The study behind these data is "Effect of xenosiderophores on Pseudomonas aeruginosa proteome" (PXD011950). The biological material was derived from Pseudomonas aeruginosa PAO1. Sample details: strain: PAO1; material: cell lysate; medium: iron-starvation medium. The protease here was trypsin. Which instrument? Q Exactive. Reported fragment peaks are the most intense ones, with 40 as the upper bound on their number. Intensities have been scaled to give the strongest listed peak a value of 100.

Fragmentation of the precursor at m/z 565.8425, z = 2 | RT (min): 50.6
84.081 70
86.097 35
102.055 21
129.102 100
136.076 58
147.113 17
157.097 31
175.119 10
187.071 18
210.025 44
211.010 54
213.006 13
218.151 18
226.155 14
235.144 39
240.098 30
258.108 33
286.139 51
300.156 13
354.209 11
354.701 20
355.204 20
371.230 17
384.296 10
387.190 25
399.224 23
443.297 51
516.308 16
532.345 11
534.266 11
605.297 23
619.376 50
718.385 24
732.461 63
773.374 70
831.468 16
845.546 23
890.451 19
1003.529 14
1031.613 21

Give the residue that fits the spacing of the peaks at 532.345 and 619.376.
Observed difference: 87.031. Matching residue: serine (S). Residue mass: 87.032.

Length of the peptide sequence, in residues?
The peptide has 11 residues.

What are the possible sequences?
VGEIISGTVKK, confident

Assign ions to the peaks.
imm. K-NH3 84.081
imm. L/I 86.097
imm. E 102.055
a2+ 129.102
y1+ 147.113
b2+ 157.097
b3+ 286.139
internal GEI 300.156
a4+ 371.230
b4+ 399.224
y10++ 516.308
y5+ 532.345
y6+ 619.376
y7+ 732.461
y8+ 845.546
y10+ 1031.613

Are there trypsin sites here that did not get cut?
Missed cleavage count: 1; located after K10.

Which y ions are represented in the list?
y1, y5, y6, y7, y8 and y10.

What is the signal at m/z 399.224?
That's b4+ at m/z 399.224, in other words the first 4 residues (VGEI), charge 1+.

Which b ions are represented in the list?
b2, b3 and b4.